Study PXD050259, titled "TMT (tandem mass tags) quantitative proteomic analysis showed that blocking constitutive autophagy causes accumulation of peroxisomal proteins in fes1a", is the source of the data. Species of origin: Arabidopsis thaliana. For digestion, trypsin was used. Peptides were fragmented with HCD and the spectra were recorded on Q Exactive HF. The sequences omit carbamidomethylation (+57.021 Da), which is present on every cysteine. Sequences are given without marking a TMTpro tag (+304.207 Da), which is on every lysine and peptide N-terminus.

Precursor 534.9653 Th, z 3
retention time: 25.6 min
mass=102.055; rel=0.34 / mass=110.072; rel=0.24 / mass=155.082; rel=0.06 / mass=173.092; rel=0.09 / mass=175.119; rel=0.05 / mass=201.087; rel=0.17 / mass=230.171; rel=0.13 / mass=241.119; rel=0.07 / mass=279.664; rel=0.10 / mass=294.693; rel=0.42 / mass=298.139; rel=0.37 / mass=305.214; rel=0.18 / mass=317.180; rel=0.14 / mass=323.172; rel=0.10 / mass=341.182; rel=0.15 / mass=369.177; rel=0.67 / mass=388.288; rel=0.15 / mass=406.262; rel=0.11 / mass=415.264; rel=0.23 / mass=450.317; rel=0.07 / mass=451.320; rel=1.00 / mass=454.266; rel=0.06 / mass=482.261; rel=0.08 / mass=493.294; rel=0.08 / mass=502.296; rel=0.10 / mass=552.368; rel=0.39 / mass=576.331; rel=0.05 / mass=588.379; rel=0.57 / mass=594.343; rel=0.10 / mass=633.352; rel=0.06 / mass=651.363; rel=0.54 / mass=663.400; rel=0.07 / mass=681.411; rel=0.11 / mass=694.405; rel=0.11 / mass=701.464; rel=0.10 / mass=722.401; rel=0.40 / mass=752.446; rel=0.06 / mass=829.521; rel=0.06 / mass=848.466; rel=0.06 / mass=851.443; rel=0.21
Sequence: TSTGAEAETK
P(correct): 99%
Chemical formula: C55[13C]14H117N13[15N]4O25 | Theoretical neutral mass: 1601.8758 Da | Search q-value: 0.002 | Measured neutral mass: 1601.874 Da | Peptide ends: one end was not made by the enzyme | Order not fixed by the main ion series: none
Peak identities: 451.320: y1, 651.363: b4, 722.401: b5, 552.368: y2, 102.055: imm E, 851.443: b6, 305.214: cleaved tag, 681.411: y3, 694.405: a5, 406.262: b1, 594.343: b3, 493.294: b2, 663.400: y3-H2O, 752.446: y4, 633.352: b4-H2O, 576.331: b3-H2O